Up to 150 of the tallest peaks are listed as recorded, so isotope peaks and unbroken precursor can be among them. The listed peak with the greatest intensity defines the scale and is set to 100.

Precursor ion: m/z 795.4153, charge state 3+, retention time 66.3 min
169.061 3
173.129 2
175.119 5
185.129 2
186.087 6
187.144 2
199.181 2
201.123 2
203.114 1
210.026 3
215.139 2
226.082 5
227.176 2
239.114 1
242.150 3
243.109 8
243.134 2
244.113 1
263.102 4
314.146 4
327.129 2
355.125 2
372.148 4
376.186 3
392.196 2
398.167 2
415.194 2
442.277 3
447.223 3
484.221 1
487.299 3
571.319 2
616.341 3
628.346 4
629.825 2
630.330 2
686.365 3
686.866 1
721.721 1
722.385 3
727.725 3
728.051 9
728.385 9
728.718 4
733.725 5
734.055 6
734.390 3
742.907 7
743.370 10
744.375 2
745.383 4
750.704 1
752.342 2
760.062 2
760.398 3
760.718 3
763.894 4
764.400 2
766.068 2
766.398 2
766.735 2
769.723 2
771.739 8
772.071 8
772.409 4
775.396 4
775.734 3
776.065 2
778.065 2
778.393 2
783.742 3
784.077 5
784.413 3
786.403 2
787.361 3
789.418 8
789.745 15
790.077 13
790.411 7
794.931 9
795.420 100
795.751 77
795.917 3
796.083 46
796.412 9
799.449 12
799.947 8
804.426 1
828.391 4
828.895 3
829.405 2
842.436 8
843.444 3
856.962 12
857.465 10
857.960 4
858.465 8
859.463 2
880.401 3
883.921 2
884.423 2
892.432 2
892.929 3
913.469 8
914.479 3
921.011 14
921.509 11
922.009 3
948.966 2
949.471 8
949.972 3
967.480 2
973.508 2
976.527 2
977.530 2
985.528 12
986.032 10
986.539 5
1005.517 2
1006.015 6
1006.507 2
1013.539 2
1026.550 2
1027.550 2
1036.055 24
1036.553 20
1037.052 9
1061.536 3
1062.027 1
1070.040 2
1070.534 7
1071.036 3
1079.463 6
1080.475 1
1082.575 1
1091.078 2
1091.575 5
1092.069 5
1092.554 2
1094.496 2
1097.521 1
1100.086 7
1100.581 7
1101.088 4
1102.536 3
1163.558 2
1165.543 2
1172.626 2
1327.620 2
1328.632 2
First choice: ANQTEKDIILREDLEELQAR
Posterior probability: 99%
Other candidates: n/a
PTMs: none; Monoisotopic mass: 2383.2343 Da; Precursor mass error: -4.3 ppm; Share of listed intensity explained: 71%; Cleavages seen: 17 of 19; From protein: NADH-cytochrome b5 reductase 1 (CYB5R1, Q9UHQ9); Position in protein: 213-232; Measured neutral mass: 2383.224 Da
Explained peaks:
169.061  b(2)-NH3+
175.119  y(1)+
186.087  b(2)+
199.181  internal-II-CO
215.139  internal-LE-CO
227.176  internal-II
242.150  internal-LQ
243.109  internal-NQ
243.134  internal-LE
244.113  internal-NQ 13C
314.146  b(3)+
398.167  b(4)-NH3+
415.194  b(4)+
487.299  y(4)+
616.341  y(5)+
629.825  y(10)++
630.330  y(10)++ 13C
686.365  y(11)++
686.866  y(11)++ 13C
733.725  y(18)+++
734.055  y(18)+++ 13C
734.390  y(18)+++ 13C2
742.907  y(12)++
745.383  y(6)+
763.894  b(13)++
764.400  b(13)++ 13C
771.739  y(19)+++
772.071  y(19)+++ 13C
772.409  y(19)+++ 13C2
787.361  b(7)+
789.418  p-H2O+++
789.745  p-NH3+++
790.077  p-NH3+++ 13C
790.411  p-NH3+++ 13C2
795.420  p+++
795.751  p+++ 13C
796.083  p+++ 13C2
796.412  p+++ 13C3
799.449  y(13)++
799.947  y(13)++ 13C
856.962  y(14)++
857.465  y(14)++ 13C
857.960  y(14)++ 13C2
858.465  y(14)++ 13C3
921.011  y(15)++
921.509  y(15)++ 13C
922.009  y(15)++ 13C2
949.471  b(16)++
949.972  b(16)++ 13C
976.527  y(16)-H2O++
985.528  y(16)++
986.032  y(16)++ 13C
986.539  y(16)++ 13C2
1006.015  b(17)++
1036.055  y(17)++
1036.553  y(17)++ 13C
1037.052  y(17)++ 13C2
1061.536  b(18)-NH3++
1091.078  y(18)-H2O++
1091.575  y(18)-NH3++
1092.069  y(18)-NH3++ 13C
1100.086  y(18)++
1100.581  y(18)++ 13C
1101.088  y(18)++ 13C2
1102.536  y(9)+

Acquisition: Source organism: Homo sapiens. Sample conditions: material: lung tissue; clinical group: lung adenocarcinoma tumor; method: nanoLC-MS/MS, Q Exactive Plus, data-dependent, label-free. Precursors were fragmented using HCD.